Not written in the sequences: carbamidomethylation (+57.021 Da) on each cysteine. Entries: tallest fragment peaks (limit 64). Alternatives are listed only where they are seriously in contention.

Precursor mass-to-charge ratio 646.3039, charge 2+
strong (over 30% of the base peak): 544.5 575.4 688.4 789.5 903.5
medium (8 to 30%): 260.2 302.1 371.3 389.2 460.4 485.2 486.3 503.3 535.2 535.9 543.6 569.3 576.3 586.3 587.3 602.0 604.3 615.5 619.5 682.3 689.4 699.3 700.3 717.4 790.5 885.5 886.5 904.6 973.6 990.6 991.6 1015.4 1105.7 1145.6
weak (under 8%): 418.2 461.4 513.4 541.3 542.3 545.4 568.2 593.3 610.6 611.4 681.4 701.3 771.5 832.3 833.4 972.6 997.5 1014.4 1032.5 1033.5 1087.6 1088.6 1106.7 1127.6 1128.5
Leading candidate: ADDSNTIDAEIK - 99%
Elemental formula: C52H86N14O24 | Cleavages seen: 9 of 11 | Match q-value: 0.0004 | Source protein: Chaperone protein DnaK (dnaK, Q49539) | Residues: 587-598 | Taxon: Mesomycoplasma hyopneumoniae | Observed mass: 1290.593 Da | Residues whose order the peaks leave open: A1-D2, A9-E10
Peaks accounted for:
ion	m/z
y2	260.2
b3	302.1
y3-H2O or b4-H2O	371.3
b4 or y3	389.2
y4	460.4
y4 isotope	461.4
b5-H2O	485.2
b5	503.3
y10-H2O++	544.5
y5	575.4
y5 isotope	576.3
b6-H2O	586.3
y11-H2O++	602.0
b6	604.3
y6	688.4
y6 isotope	689.4
b7-H2O	699.3
b7-NH3	700.3
b7-NH3 isotope	701.3
b7	717.4
y7-H2O	771.5
y7	789.5
y7 isotope	790.5
b8	832.3
b8 isotope	833.4
y8-H2O or b9-H2O	885.5
y8	903.5
y8 isotope	904.6
y9-H2O	972.6
y9-NH3	973.6
y9	990.6
y9 isotope	991.6
b10-H2O	1014.4
b10-NH3	1015.4
b10	1032.5
b10 isotope	1033.5
y10-H2O	1087.6
y10-NH3	1088.6
y10	1105.7
y10 isotope	1106.7
b11-H2O	1127.6
b11	1145.6

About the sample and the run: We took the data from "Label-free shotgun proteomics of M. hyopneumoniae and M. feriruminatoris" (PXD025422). The study covers Mesomycoplasma hyopneumoniae 232 and Mycoplasma feriruminatoris. Sample details: strain: 232; material: cells; medium: Hayflick medium without glucose with 0.5% sodium pyruvate; time: 48 h growth. Peptides were produced with trypsin as the protease. The fragmentation method was CID, and the measurements were made on LTQ Orbitrap Velos. Fragment tolerance: 0.5 m/z.